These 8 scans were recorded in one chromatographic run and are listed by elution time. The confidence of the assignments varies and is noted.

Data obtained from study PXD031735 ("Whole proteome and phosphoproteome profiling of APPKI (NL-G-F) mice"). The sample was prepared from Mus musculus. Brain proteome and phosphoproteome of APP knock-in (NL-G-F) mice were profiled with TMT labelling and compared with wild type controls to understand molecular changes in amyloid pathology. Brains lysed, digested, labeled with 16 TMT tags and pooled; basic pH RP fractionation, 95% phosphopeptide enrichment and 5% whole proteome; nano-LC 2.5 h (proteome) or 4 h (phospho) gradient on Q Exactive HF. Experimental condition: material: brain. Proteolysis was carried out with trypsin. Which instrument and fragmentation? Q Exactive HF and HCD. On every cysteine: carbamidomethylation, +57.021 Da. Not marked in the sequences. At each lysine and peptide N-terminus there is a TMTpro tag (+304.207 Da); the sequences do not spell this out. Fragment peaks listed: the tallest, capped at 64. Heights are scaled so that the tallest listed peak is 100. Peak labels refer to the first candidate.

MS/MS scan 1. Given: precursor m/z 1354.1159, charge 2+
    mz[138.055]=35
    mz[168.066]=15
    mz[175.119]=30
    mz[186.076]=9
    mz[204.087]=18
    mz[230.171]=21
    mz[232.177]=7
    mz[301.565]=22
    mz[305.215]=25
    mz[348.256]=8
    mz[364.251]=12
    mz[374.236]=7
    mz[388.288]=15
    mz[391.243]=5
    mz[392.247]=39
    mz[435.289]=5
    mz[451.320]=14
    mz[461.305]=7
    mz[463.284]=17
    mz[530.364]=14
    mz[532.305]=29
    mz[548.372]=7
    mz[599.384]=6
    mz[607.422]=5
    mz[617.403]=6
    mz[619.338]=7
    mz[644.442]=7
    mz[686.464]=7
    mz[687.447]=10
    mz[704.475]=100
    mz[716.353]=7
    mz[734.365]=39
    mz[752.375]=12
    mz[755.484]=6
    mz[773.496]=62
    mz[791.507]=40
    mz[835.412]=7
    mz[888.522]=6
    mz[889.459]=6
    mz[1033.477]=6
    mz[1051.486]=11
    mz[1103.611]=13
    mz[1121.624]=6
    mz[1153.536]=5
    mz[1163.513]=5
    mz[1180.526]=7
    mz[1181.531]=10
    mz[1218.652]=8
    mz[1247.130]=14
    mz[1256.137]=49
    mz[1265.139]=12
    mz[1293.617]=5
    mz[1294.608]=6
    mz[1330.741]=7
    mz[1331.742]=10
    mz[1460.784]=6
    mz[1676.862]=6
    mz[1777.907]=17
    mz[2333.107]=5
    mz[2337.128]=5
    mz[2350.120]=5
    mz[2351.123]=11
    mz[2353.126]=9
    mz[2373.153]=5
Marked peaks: y1 +R = 175.119; y2 +K = 607.422; y3 +P = 704.475; b1 +S = 392.247; b2 +A = 463.284; b5 +SSD = 752.375; y3-H2O = 686.464; y3-NH3 = 687.447; y4-H3PO4 = 773.496; y5-H3PO4 = 888.522; y7-H3PO4 = 1103.611; y9-H3PO4 = 1330.741; b3-H2O = 532.305; b4-H2O = 619.338; b5-H2O = 734.365; b6-H3PO4 = 835.412; b8-H3PO4 = 1051.486; b9-H3PO4 = 1180.526; b10-H3PO4 = 1293.617; a1 = 364.251; a2 = 435.289; int PK = 530.364; whole tag = 305.215; b9-H3PO4 isotope = 1181.531; y9-H3PO4 isotope = 1331.742
ID: SASSDT(+79.97)SEELNSQDS(+79.97)PKR at M+1
Est. probability: 0.55
Other candidates: SASSDTS(+79.97)EELNSQDS(+79.97)PKR at M+1 (0.20); SASS(+79.97)DTSEELNSQDS(+79.97)PKR at M+1 (0.05); SAS(+79.97)SDTSEELNSQDS(+79.97)PKR at M+1 (0.05)
The site of the modification is ambiguous.

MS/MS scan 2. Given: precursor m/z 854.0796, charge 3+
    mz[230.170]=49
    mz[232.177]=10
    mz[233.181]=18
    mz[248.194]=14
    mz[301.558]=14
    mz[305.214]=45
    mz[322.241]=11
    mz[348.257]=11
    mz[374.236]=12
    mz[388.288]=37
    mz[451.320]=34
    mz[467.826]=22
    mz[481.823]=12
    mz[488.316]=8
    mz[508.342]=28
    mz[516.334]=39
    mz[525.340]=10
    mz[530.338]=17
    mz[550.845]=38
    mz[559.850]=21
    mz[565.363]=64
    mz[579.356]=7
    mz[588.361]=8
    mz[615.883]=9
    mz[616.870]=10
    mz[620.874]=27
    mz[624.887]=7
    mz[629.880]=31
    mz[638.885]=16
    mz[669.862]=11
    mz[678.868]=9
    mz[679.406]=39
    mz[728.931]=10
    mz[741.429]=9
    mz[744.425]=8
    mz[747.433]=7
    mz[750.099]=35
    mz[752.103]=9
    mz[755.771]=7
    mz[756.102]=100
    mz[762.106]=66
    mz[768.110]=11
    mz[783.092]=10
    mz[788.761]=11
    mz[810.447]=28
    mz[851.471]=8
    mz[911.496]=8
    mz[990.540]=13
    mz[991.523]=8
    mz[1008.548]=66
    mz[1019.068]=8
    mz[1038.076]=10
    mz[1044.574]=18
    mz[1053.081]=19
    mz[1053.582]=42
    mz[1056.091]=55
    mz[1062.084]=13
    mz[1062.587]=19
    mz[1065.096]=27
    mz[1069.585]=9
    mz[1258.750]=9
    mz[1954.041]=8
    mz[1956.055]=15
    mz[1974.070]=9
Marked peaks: y1 +K = 451.320; y2 +G = 508.342; y3 +G = 565.363; y4 +N = 679.406; y5 +M = 810.447; y6 +T = 911.496; y7 +P = 1008.548; y7-H2O = 990.540; y7-NH3 = 991.523; b2-H3PO4 = 530.338; b3-H3PO4(2+) = 481.823; b4-H3PO4(2+) = 525.340; whole tag = 305.214
ID: S(+79.97)RKSS(+79.97)GT(+79.97)PTMNGGK
Est. probability: 0.90
Other candidates: none

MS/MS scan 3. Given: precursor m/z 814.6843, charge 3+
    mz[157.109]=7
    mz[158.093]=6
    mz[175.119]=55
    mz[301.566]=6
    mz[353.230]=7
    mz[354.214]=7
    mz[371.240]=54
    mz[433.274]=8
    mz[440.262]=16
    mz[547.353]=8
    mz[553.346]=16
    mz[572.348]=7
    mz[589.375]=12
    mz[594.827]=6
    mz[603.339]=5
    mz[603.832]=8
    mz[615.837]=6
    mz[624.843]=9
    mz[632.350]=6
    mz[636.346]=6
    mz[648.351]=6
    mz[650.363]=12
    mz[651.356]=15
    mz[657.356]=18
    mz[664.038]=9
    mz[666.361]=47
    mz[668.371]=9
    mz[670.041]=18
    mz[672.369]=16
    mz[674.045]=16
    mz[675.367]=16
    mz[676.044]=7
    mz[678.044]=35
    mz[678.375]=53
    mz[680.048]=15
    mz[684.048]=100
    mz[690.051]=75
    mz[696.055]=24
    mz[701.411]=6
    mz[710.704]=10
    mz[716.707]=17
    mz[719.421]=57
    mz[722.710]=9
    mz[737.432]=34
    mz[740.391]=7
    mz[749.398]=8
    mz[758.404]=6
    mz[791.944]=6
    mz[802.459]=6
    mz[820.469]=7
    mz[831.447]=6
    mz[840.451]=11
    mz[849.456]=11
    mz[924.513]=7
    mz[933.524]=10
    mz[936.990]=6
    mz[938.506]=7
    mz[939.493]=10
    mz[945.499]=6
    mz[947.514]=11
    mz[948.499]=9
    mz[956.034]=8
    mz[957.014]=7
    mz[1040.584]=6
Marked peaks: y1 +R = 175.119; y3 +PV = 371.240; b1 +Q = 433.274; b2 +R = 589.375; y1-H2O = 157.109; y1-NH3 = 158.093; y3-H2O = 353.230; y3-NH3 = 354.214; y4-H3PO4 = 440.262; y5-H3PO4 = 553.346; y7-H3PO4 = 737.432; b2-NH3 = 572.348
ID: QRPY(+79.97)S(+79.97)SSRT(+79.97)PSIS(+79.97)PVR
Est. probability: 0.10
Other candidates: QRPY(+79.97)SS(+79.97)SRT(+79.97)PSIS(+79.97)PVR (0.10); QRPYS(+79.97)S(+79.97)SRT(+79.97)PSIS(+79.97)PVR (0.10); QRPY(+79.97)SSS(+79.97)RT(+79.97)PSIS(+79.97)PVR (0.10)
The site of the modification is ambiguous.

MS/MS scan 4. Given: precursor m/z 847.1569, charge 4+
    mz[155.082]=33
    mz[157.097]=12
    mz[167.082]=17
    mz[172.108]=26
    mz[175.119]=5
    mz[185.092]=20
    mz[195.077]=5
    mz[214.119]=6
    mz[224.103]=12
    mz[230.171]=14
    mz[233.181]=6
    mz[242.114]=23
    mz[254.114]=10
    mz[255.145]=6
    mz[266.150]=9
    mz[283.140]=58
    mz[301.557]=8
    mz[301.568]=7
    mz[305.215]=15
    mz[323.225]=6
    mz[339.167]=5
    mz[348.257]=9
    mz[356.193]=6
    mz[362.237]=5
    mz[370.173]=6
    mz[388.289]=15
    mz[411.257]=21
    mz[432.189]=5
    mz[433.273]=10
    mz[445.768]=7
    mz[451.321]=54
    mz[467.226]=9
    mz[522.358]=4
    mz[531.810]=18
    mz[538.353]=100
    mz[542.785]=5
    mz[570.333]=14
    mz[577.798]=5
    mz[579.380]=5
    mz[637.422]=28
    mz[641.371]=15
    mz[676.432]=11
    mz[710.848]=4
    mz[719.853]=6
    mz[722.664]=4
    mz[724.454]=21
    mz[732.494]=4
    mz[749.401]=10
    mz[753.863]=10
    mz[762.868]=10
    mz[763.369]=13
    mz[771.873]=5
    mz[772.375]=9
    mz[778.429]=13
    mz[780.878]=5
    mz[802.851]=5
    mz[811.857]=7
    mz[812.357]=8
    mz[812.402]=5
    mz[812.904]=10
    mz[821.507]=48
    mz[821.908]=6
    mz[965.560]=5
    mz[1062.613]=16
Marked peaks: y1 +K = 451.321; y2 +S = 538.353; y3 +V = 637.422; y4 +S = 724.454; y5 +P = 821.507; y5(2+) = 411.257; y7 +GS = 965.560; y8 +P = 1062.613; y8(2+) = 531.810; b1 +G = 362.237; b2 +A = 433.273; b3 +H = 570.333; b4 +A = 641.371; b5 +H = 778.429; y6-H2O(2+) = 445.768; int GP = 155.082; int SP-CO = 157.097; int SP-H2O = 167.082; int SP = 185.092; int SGP-H2O = 224.103; int SGP = 242.114; int PGQ = 283.140; int PGSP = 339.167; int QPGS = 370.173; whole tag = 305.215
ID: GAHAHSGPTSAGSSS(+79.97)VPS(+79.97)PGQPGSPSVSK at M+2
Est. probability: 0.10
Other candidates: GAHAHSGPTSAGSS(+79.97)SVPS(+79.97)PGQPGSPSVSK at M+2 (0.10); GAHAHSGPTSAGS(+79.97)SSVPS(+79.97)PGQPGSPSVSK at M+2 (0.10); GAHAHSGPTS(+79.97)AGSSSVPS(+79.97)PGQPGSPSVSK at M+2 (0.10)
The site of the modification is ambiguous.

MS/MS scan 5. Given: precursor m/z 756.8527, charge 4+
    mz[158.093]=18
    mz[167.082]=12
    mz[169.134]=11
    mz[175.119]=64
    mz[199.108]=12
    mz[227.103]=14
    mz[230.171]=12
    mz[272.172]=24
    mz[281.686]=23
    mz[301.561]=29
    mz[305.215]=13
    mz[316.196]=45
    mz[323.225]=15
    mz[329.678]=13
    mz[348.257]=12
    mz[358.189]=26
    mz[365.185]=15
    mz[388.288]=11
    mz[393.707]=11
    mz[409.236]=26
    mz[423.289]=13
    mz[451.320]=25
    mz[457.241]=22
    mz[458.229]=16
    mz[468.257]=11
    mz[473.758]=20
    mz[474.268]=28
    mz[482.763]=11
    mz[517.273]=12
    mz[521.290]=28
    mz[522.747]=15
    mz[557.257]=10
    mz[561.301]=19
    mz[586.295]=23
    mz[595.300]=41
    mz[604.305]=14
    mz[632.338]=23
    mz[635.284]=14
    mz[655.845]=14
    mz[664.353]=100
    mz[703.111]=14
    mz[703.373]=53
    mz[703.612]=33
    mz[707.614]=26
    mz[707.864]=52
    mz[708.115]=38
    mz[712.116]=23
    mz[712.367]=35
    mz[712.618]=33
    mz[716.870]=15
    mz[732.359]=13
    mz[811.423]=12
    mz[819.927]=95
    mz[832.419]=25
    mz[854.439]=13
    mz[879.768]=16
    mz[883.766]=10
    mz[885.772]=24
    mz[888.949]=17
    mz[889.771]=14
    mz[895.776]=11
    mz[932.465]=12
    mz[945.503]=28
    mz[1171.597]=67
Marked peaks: y1 +R = 175.119; y4 +PTT = 474.268; y5 +S = 561.301; y6 +A = 632.338; y7 +A = 703.373; y8 +E = 832.419; y9 +L = 945.503; y11 +PE = 1171.597; y12(2+) +R = 664.353; y15(2+) +PVD = 819.927; b2(2+) +TR = 281.686; b3(2+) +S(+79.97) = 365.185; b4(2+) +W = 458.229; b5(2+) +E = 522.747; y1-NH3 = 158.093; y4-NH3 = 457.241; y12-NH3(2+) = 655.845; y16-H3PO4(2+) = 854.439; b3-H3PO4(2+) = 316.196; b4-H3PO4(2+) = 409.236; b5-H3PO4(2+) = 473.758; b6-H3PO4(2+) = 517.273; b6-H2O(2+) = 557.257; int PT = 199.108; int PE = 227.103; int PVDR = 468.257; whole tag = 305.215
ID: TRS(+79.97)WESSS(+79.97)PVDRPELEAASPTTR at M+1
Est. probability: 0.75
Other candidates: T(+79.97)RSWESSS(+79.97)PVDRPELEAASPTTR at M+1 (0.10); TRS(+79.97)WES(+79.97)SSPVDRPELEAASPTTR at M+1 (0.10)
The site of the modification is ambiguous.

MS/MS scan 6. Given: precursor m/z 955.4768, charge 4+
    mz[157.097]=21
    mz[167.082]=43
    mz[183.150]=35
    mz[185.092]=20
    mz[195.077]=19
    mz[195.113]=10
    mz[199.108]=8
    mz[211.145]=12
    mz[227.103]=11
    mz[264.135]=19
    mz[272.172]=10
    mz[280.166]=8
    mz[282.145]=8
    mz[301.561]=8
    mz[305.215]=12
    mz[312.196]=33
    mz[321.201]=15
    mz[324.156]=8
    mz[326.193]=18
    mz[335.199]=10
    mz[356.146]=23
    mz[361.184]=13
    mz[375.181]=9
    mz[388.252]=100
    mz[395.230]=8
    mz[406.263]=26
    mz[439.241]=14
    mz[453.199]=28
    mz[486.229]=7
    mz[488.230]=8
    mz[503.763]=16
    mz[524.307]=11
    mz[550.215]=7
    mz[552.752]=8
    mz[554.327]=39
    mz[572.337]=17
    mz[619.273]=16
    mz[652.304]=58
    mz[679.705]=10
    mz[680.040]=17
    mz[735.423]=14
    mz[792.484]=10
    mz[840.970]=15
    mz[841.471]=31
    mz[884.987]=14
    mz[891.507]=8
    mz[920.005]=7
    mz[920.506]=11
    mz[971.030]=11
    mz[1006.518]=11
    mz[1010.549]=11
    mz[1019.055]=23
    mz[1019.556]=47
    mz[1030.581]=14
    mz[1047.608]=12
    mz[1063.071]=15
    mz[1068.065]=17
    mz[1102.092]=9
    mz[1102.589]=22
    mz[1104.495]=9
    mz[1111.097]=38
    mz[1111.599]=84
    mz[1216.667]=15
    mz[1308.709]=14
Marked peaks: y2 +PR = 272.172; y7 = 792.484; y10 +PAS = 1047.608; y10(2+) = 524.307; y14(2+) = 735.423; y16(2+) +PN = 840.970; y18(2+) +AS = 920.005; y20(2+) +PT = 1019.055; y20(3+) = 679.705; y22(2+) +PS = 1111.097; b1 +T(+79.97) = 486.229; y10-NH3 = 1030.581; y20-NH3(2+) = 1010.549; y22-H2O(2+) = 1102.092; y22-NH3(2+) = 1102.589; b3-H3PO4 = 652.304; b7-H3PO4 = 1104.495; int PSP-H2O = 264.135; int PSP = 282.145; int PPE = 324.156; int PEE = 356.146; int PSPL = 395.230; int PPEE = 453.199; whole tag = 305.215; y20(3+) isotope = 680.040; y16(2+) isotope = 841.471; y18(2+) isotope = 920.506; y20(2+) isotope = 1019.556; y22(2+) isotope = 1111.599
ID: T(+79.97)PS(+79.97)PPEEPSPLPSPTASPNHTLAPASPAPVRPR at M+2
Est. probability: 0.85
Other candidates: none

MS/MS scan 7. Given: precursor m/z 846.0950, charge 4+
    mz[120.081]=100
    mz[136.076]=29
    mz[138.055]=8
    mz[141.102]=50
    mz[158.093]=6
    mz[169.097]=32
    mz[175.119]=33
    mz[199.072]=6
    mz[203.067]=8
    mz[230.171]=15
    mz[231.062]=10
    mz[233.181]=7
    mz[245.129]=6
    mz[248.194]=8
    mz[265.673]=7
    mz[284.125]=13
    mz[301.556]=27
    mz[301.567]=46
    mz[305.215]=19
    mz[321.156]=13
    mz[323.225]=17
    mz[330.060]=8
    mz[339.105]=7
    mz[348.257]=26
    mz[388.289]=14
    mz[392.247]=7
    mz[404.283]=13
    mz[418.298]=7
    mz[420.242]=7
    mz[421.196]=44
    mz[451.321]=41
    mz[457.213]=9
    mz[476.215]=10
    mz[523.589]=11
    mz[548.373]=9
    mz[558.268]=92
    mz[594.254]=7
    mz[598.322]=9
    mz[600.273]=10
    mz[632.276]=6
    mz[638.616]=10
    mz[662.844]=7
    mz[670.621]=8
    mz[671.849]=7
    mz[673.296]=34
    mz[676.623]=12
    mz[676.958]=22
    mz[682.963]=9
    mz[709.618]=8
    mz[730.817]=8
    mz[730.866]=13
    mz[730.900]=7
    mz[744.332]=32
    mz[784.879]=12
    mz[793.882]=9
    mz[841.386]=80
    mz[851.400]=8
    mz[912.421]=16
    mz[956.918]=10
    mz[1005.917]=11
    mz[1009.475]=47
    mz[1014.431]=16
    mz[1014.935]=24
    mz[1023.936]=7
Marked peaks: y1 +R = 175.119; y4 +GYY = 558.268; y5 +D = 673.296; y6 +A = 744.332; y7 +P = 841.386; y7(2+) = 421.196; y8 +A = 912.421; y9 +P = 1009.475; y1-NH3 = 158.093; y2-NH3 = 321.156; b2-H3PO4(2+) = 265.673; int PA-CO = 141.102; int PA = 169.097; int DD-CO = 203.067; int DD = 231.062; int FP = 245.129; int PAD = 284.125; imm F = 120.081; imm Y = 136.076; whole tag = 305.215
ID: RS(+79.97)YS(+79.97)RFEEEDDDDDFPAPADGYYR at M+2
Est. probability: 0.50
Other candidates: RS(+79.97)Y(+79.97)SRFEEEDDDDDFPAPADGYYR at M+2 (0.30); RSY(+79.97)S(+79.97)RFEEEDDDDDFPAPADGYYR at M+2 (0.10)
The site of the modification is ambiguous.

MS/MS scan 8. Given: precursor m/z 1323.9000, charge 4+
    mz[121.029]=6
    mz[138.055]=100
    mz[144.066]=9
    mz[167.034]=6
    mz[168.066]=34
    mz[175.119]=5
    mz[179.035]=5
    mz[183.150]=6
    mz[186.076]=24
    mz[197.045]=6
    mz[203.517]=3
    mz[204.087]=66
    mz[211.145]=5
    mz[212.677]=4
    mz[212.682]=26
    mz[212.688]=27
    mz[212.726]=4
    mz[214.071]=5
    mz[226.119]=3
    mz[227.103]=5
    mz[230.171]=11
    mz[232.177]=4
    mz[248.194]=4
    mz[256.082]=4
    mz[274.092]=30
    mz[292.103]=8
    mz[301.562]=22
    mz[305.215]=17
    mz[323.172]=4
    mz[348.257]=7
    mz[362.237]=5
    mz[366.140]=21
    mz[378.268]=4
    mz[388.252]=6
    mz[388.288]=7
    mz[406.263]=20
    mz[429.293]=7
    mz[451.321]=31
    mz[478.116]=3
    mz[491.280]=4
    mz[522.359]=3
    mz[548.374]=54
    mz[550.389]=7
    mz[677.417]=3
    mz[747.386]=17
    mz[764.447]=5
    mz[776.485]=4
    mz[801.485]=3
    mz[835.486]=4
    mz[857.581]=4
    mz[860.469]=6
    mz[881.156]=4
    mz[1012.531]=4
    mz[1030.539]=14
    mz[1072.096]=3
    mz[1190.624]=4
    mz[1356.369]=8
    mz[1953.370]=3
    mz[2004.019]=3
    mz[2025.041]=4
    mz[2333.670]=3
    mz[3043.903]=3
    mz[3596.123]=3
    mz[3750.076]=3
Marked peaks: y1 +K = 451.321; y2 +P = 548.374; y3 +E = 677.417; y4 +S = 764.447; y5 +A = 835.486; y8 +PEE = 1190.624; b1 +T = 406.263; b4 +PED = 747.386; b5 +I = 860.469; b7-H3PO4 = 1030.539; a1 = 378.268; whole tag = 305.215
ID: TPEDIST(+79.97)PPEGTKPCLQTPVTSERGS(+79.97)PIVQEPEEASEPK at M+2
Est. probability: 0.20
Other candidates: TPEDIST(+79.97)PPEGTKPCLQT(+79.97)PVTSERGSPIVQEPEEASEPK at M+2 (0.15); TPEDIS(+79.97)TPPEGTKPCLQTPVTSERGS(+79.97)PIVQEPEEASEPK at M+2 (0.10); TPEDIST(+79.97)PPEGT(+79.97)KPCLQTPVTSERGSPIVQEPEEASEPK at M+2 (0.05)
The site of the modification is ambiguous.